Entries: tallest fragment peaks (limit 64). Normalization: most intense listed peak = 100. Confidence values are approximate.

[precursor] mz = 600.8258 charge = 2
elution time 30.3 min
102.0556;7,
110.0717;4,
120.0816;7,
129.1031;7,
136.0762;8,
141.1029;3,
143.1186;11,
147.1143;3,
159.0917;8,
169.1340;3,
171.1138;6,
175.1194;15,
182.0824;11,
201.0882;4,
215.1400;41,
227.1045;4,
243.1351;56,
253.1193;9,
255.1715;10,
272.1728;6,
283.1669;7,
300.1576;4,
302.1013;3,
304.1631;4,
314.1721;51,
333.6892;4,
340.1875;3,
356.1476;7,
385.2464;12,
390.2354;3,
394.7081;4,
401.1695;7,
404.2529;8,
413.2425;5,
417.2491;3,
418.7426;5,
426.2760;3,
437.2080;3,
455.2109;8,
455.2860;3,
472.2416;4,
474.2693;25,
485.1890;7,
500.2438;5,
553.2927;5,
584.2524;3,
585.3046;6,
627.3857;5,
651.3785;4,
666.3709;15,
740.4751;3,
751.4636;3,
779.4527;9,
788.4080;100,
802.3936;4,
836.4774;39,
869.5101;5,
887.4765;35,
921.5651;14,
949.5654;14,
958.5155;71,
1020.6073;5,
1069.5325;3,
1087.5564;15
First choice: LEAVWQGIER
Match confidence: near certain
Modified residues: none; Formula: C54H85N15O16; Theoretical neutral mass: 1199.6299 Da; Precursor error: +6.0 ppm; Backbone bonds with an ion: 8 of 9; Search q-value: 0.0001; Source protein: GTP 3',8-cyclase (moaA, A0A1M6ACG8); Location: 177-186; Measured neutral mass: 1199.637 Da; Stretches of unproven order: W5-Q6
Annotated peaks: 788.4080 is y6 | 958.5155 is y8 | 243.1351 is b2 | 314.1721 is b3 | 215.1400 is a2 | 887.4765 is y7 | 474.2693 is y4 | 175.1194 is y1 | 1087.5564 is y9 | 385.2464 is a4 | 143.1186 is int AV-CO | 159.0917 is immonium W | 102.0556 is immonium E | 585.3046 is y5-NH3 | 171.1138 is int AV | 413.2425 is b4 | 304.1631 is y2 | 201.0882 is int EA | 394.7081 is y6^2 | 300.1576 is int EAV | 417.2491 is y3

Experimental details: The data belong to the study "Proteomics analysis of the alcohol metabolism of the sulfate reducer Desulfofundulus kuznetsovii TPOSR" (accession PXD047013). organism=Desulfofundulus sp. TPOSR. Conditions of this sample: strain: TPOSR (DSM 110707); genome: GCF_011393055.1; material: cells; treatment: lactate (20 mM) as electron donor; time: mid-exponential phase. Proteolysis: trypsin. Note that the data were acquired on Orbitrap Exploris 480 with HCD fragmentation.